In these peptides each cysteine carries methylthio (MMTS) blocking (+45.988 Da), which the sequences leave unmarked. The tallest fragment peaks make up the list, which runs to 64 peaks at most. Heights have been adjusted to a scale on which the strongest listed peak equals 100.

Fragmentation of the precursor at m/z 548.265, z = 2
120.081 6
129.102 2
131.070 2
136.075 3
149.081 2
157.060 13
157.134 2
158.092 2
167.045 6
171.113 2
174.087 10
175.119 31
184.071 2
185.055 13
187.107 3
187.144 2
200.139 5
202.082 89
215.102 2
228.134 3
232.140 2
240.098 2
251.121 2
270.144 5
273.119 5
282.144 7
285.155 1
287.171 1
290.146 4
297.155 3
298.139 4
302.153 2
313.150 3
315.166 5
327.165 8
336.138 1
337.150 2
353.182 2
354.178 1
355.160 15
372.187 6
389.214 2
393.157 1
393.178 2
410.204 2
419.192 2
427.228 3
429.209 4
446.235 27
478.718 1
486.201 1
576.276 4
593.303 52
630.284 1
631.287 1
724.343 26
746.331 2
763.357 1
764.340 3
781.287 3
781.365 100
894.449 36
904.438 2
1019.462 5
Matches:
- SNLGMFGVDR (99%)
Theoretical neutral mass: 1094.5179 Da
Intensity explained: 85%
Measured neutral mass: 1094.515 Da
Peptide ends: one end was not made by the enzyme
Order taken from the database: S1-N2
What each peak is:
120.081 6 imm(F)
129.102 2 ?
131.070 2 ?
136.075 3 ?
149.081 2 ?
157.060 13 ?
157.134 2 ?
158.092 2 y1-NH3
167.045 6 ?
171.113 2 internal-LG
174.087 10 a2
175.119 31 y1
184.071 2 b2-H2O
185.055 13 b2-NH3
187.107 3 internal-VD-CO
187.144 2 ?
200.139 5 internal-NL-CO
202.082 89 b2
215.102 2 internal-VD
228.134 3 internal-NL
232.140 2 ?
240.098 2 ?
251.121 2 ?
270.144 5 ?
273.119 5 y2-NH3
282.144 7 ?
285.155 1 internal-NLG
287.171 1 a3
290.146 4 y2
297.155 3 y5²⁺
298.139 4 b3-NH3
302.153 2 internal-LGM
313.150 3 ?
315.166 5 b3
327.165 8 ?
336.138 1 internal-GMF
337.150 2 ?
353.182 2 ?
354.178 1 b4-H2O
355.160 15 b4-NH3
372.187 6 b4
389.214 2 y3
393.157 1 internal-GMFG
393.178 2 ?
410.204 2 ?
419.192 2 internal-FGVD
427.228 3 ?
429.209 4 y4-NH3
446.235 27 y4
478.718 1 ?
486.201 1 b5-NH3
576.276 4 y5-NH3
593.303 52 y5
630.284 1 ?
631.287 1 ?
724.343 26 y6
746.331 2 ?
763.357 1 y7-H2O
764.340 3 y7-NH3
781.287 3 ?
781.365 100 y7
894.449 36 y8
904.438 2 ?
1019.462 5 ?

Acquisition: The biological material was derived from Marchantia polymorpha. The enzyme used for digestion was trypsin. Run on Orbitrap Exploris 480, fragmented with HCD.